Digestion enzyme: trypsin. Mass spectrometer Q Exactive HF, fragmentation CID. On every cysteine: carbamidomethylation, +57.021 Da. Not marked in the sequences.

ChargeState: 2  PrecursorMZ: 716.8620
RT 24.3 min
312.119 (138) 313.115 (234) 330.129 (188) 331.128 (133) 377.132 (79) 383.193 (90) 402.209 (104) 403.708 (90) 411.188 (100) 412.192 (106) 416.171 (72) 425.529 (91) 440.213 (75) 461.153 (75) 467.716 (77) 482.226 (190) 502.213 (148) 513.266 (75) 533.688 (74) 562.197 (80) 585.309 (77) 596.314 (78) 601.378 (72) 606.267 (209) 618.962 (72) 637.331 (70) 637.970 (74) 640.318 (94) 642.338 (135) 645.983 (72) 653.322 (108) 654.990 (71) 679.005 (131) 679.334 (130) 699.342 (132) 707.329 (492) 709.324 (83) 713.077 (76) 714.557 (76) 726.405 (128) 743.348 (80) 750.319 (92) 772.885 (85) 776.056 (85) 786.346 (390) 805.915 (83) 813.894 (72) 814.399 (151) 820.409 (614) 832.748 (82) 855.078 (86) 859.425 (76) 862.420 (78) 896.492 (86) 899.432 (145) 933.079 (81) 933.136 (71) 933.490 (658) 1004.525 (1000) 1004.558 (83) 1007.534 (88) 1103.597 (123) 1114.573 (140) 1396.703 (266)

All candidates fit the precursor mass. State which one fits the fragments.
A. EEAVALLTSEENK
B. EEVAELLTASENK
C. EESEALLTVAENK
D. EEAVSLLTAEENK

Option A: EEAVALLTSEENK.

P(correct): 99%
Labelled peaks:
b3-18	312.119
b3	330.129
b4-18	411.188
b5-18	482.226
y4-17	502.213
y5	606.267
y6	707.329
b7	726.405
y7	820.409
y8	933.490
y9	1004.525
y10	1103.597